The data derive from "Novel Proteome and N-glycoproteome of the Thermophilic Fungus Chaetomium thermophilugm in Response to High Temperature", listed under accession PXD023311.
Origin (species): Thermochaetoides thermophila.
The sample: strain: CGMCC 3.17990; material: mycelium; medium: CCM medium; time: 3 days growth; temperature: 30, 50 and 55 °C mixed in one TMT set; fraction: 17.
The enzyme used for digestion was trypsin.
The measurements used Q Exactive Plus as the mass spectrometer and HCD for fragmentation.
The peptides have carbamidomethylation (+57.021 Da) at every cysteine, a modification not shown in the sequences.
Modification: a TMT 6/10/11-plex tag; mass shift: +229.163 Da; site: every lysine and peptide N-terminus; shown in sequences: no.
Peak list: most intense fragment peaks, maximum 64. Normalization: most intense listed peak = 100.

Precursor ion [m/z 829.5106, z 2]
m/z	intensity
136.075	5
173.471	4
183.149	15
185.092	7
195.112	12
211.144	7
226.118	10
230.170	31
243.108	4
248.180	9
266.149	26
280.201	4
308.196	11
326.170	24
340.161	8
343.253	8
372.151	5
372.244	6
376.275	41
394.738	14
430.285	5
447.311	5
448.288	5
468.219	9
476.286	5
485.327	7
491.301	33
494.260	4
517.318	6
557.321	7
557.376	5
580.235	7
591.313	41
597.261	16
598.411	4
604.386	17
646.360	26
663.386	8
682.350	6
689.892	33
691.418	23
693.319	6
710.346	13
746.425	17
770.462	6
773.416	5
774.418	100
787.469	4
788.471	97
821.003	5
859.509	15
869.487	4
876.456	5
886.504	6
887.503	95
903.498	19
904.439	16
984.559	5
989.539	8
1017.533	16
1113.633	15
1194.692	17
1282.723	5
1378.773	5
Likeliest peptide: AALLNGVETLAK - 90%
Matched intensity: 12%
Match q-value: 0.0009
Protein: Mitochondrial heat shock protein 60-like protein (CTHT_0006080, G0RYB3)
Residues: 40-51
Observed mass: 1657.007 Da
Identified fragments: tag ion (230.170) | b2 (372.244) | y1 (376.275) | y2-NH3 (430.285) | y2 (447.311) | b3 (485.327) | b4 (598.411) | prec-NH3++ (821.003) | b10-NH3 (1194.692)